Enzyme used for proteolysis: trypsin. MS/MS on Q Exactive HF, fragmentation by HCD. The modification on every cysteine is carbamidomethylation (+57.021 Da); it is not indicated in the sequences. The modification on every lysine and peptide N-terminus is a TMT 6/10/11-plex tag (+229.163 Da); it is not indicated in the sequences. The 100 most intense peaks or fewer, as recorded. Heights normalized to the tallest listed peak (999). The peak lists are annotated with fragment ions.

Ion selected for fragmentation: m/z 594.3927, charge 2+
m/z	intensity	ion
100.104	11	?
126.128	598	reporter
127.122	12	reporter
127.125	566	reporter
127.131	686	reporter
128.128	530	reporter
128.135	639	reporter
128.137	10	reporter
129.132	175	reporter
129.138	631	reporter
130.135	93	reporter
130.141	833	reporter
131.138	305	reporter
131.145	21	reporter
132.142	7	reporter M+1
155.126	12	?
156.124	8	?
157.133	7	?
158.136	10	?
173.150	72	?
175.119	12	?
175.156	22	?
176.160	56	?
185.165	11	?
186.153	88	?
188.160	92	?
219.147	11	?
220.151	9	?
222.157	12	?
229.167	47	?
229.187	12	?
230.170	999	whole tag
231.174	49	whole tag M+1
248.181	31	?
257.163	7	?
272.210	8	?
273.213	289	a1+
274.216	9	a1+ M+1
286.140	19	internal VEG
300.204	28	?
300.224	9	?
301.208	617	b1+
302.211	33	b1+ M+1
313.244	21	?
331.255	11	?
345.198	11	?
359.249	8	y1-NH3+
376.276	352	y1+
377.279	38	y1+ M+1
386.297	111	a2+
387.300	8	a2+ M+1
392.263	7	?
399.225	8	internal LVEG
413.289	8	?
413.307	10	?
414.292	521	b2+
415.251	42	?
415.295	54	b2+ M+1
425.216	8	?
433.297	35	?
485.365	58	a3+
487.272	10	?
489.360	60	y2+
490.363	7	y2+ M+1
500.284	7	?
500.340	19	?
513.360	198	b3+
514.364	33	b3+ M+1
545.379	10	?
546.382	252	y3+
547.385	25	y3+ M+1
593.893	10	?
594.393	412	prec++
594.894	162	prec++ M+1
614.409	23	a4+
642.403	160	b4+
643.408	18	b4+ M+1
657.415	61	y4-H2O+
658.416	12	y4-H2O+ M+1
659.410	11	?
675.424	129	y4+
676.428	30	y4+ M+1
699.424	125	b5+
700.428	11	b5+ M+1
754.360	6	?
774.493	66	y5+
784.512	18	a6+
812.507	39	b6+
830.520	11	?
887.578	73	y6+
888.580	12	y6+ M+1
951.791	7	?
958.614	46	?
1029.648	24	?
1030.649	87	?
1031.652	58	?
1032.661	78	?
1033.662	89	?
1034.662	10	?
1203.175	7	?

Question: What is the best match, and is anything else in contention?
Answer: ALVEGLK
Reliability: confident

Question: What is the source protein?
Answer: plastoquinol--plastocyanin reductase (EHUX00137_LOCUS9424, A0A7S3RWH4), residues 135 to 141 (shared; other genes: 2).